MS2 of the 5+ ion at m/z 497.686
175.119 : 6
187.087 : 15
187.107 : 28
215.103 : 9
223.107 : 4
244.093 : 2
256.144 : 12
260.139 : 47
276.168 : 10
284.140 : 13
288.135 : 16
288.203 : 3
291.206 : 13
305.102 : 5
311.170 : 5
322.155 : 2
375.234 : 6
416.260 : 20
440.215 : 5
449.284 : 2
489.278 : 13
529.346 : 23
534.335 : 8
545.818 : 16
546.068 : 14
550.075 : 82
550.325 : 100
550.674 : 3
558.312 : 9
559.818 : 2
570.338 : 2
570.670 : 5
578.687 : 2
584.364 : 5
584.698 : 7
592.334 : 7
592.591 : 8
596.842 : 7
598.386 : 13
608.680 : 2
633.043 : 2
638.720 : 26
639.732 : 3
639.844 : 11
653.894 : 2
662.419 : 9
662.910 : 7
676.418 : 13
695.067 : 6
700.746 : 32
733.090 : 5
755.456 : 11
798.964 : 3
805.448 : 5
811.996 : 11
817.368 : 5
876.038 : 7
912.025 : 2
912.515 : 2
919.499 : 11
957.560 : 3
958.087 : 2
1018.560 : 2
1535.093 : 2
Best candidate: TWPWYKLWQKVRPLLNVTR (confidence 0.99)
Calculated monoisotopic mass: 2483.3954 Da
Intensity explained: 33%
Bond coverage: 14 of 18
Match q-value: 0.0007
Organism: Psylliodes chrysocephalus
Ion assignments:
mz,ion
175.119,y1
260.139,a2
276.168,y2
288.135,b2
375.234,y3
489.278,y4
534.335,y9++
558.312,b12+++
584.364,y14+++
584.698,y14+++ M+1
598.386,y10++
638.720,y15+++
653.894,y11-NH3++
662.419,y11++
700.746,y16+++
733.090,y17+++
755.456,y12++
811.996,y13++
876.038,y14++
957.560,y15++

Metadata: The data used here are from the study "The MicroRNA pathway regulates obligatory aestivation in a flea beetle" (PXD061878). The sample was sourced from Psylliodes chrysocephalus. Sample conditions: material: whole body, adult females (pool of 4). Protease used: trypsin. The peptide ions were fragmented by HCD; the mass spectrometer was Q Exactive.